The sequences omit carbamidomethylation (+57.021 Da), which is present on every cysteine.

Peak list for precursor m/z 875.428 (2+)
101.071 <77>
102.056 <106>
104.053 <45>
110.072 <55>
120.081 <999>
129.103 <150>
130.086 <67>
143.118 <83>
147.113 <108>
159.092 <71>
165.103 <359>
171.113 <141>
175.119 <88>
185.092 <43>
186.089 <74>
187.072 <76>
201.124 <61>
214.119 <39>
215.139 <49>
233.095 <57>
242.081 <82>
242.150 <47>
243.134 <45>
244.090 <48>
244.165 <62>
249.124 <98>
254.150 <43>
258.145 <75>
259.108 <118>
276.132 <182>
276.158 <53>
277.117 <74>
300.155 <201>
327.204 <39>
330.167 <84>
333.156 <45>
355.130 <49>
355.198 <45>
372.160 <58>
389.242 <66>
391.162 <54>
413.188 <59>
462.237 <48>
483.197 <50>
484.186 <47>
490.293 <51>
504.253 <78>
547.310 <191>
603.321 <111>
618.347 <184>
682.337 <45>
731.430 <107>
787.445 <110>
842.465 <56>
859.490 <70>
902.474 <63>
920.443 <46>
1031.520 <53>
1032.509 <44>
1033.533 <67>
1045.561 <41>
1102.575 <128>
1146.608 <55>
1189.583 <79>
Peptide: FQGGEQGWQLAGTLEK at M+1
Match probability: 60%
Also possible: FQGGEQ(deam)GWQLAGTLEK, 25%
Precursor neutral mass: 1748.841 Da (M+1 peak)
Annotation for the leading candidate:
mz,ion
147.113,y1
276.158,y2
389.242,y3
490.293,y4
547.310,y5
618.347,y6
731.430,y7
859.490,y8
1045.561,y9
1102.575,y10
276.132,b2
333.156,b3
129.103,y1-H2O
130.086,y1-NH3
258.145,y2-H2O
842.465,y8-NH3
259.108,b2-NH3
372.160,b4-H2O
186.089,internal-QG
187.072,internal-GE
215.139,internal-TL
242.150,internal-QL
243.134,internal-LE
101.071,immonium Q
102.056,immonium E
120.081,immonium F
159.092,immonium W

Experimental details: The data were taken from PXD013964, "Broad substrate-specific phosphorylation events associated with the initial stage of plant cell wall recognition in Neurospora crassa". This sample is of Neurospora crassa origin. Sample conditions: strain: FGSC 2489; genotype: wild type; medium: Vogel's salts, pre-grown on 2% sucrose; treatment: D-galacturonic acid + L-rhamnose; dose: 1 mM each; time: 2 minute. The protein sample was treated with trypsin for digestion. The spectra were recorded on Q Exactive.